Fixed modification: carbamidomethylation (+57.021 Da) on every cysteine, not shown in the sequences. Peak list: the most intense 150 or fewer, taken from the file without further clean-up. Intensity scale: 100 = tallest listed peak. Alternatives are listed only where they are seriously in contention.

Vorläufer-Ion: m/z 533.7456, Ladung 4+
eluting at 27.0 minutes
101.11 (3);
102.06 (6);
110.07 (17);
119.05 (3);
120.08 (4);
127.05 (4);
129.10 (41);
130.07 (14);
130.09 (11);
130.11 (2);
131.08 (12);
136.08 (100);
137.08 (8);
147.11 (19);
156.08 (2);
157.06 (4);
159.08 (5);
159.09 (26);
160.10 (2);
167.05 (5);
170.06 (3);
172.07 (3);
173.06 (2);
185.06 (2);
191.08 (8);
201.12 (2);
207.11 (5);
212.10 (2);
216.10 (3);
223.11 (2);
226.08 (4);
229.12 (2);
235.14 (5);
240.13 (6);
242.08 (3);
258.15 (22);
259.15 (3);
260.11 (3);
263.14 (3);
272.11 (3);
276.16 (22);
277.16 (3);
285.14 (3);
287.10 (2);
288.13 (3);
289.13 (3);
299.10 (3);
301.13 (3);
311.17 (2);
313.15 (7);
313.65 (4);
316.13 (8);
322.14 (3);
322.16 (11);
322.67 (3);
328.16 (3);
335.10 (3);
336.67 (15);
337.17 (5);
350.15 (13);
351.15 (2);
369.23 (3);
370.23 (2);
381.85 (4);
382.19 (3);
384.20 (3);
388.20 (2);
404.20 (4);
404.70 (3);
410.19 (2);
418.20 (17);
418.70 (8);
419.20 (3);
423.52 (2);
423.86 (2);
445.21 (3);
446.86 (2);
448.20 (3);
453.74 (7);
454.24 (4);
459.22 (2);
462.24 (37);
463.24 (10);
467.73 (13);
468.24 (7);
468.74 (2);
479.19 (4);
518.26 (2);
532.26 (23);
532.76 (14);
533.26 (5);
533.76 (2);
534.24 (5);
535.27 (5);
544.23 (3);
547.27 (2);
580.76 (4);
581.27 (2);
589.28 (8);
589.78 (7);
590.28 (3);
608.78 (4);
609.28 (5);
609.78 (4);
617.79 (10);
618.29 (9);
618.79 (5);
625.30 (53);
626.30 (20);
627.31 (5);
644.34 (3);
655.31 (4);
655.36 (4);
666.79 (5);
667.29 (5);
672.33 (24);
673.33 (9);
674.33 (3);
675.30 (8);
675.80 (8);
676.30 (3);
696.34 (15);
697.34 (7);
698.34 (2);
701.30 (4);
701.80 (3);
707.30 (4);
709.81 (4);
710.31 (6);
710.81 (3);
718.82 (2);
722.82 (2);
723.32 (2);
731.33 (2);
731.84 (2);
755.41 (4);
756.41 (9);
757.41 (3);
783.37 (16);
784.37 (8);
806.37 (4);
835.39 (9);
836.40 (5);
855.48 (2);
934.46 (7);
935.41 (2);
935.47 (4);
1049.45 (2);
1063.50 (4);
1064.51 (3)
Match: KCVFHYVENGDSAYWEK
Estimated confidence: confident
Not ruled out: none found
PTMs: only the fixed ones | Elemental formula: C97H134N24O29S | Calculated monoisotopic mass: 2130.9469 Da | Mass error: +3.0 ppm | Bonds covered: 14 of 16 | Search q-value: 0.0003 | Observed mass: 2130.953 Da
Peak assignments: 147.11 -> y1 +K | 276.16 -> y2 +E | 462.24 -> y3 +W | 625.30 -> y4 +Y | 313.15 -> y4²⁺ | 696.34 -> y5 +A | 783.37 -> y6 +S | 289.13 -> b2 +KC | 388.20 -> b3 +V | 672.33 -> b5 +FH | 336.67 -> b5²⁺ | 835.39 -> b6 +Y | 418.20 -> b6²⁺ | 934.46 -> b7 +V | 467.73 -> b7²⁺ | 1063.50 -> b8 +E | 589.28 -> b9²⁺ +N | 617.79 -> b10²⁺ +G | 675.30 -> b11²⁺ +D | 718.82 -> b12²⁺ +S | 129.10 -> y1-H2O | 130.09 -> y1-NH3 | 258.15 -> y2-H2O | 445.21 -> y3-NH3 | 223.11 -> y3-NH3²⁺ | 272.11 -> b2-NH3 | 655.31 -> b5-NH3 | 328.16 -> b5-NH3²⁺ | 459.22 -> b7-NH3²⁺ | 580.76 -> b9-NH3²⁺ | 608.78 -> b10-H2O²⁺ | 609.28 -> b10-NH3²⁺ | 666.79 -> b11-NH3²⁺ | 709.81 -> b12-H2O²⁺ | 710.31 -> b12-NH3²⁺ | 101.11 -> a1 | 644.34 -> a5 | 131.08 -> SA-CO internal | 159.08 -> SA internal | 172.07 -> NG internal | 173.06 -> GD internal | 201.12 -> VE-CO internal | 229.12 -> VE internal | 235.14 -> YV-CO internal | 260.11 -> CV internal | 263.14 -> YV internal | 285.14 -> FH internal | 287.10 -> NGD internal | 288.13 -> WE-CO internal | 301.13 -> HY internal | 316.13 -> WE internal | 322.14 -> SAY internal | 322.16 -> YW-CO internal | 350.15 -> YW internal | 384.20 -> VFH internal | 448.20 -> FHY internal | 479.19 -> YWE internal | 544.23 -> CVFH internal | 547.27 -> VFHY internal | 102.06 -> imm E | 110.07 -> imm H | 120.08 -> imm F | 136.08 -> imm Y | 159.09 -> imm W | 130.11 -> y1-H2O M+1 | 137.08 -> imm Y M+1 | 160.10 -> imm W M+1 | 259.15 -> y2-H2O M+1 | 277.16 -> y2 M+1 | 313.65 -> y4²⁺ M+1 | 337.17 -> b5²⁺ M+1 | 351.15 -> YW internal M+1 | 418.70 -> b6²⁺ M+1 | 419.20 -> b6²⁺ M+2 | 463.24 -> y3 M+1 | 468.24 -> b7²⁺ M+1 | 468.74 -> b7²⁺ M+2 | 581.27 -> b9-NH3²⁺ M+1 | 589.78 -> b9²⁺ M+1 | 590.28 -> b9²⁺ M+2 | 609.78 -> b10-NH3²⁺ M+1 | 618.29 -> b10²⁺ M+1 | 618.79 -> b10²⁺ M+2 | 626.30 -> y4 M+1 | 627.31 -> y4 M+2 | 667.29 -> b11-NH3²⁺ M+1 | 673.33 -> b5 M+1 | 674.33 -> b5 M+2 | 675.80 -> b11²⁺ M+1 | 676.30 -> b11²⁺ M+2 | 697.34 -> y5 M+1 | 698.34 -> y5 M+2 | 710.81 -> b12-NH3²⁺ M+1 | 784.37 -> y6 M+1 | 836.40 -> b6 M+1 | 935.47 -> b7 M+1 | 1064.51 -> b8 M+1

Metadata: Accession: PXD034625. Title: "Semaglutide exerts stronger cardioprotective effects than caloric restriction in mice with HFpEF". Sample: Mus musculus. Protease: trypsin. The peptide ions were fragmented by HCD.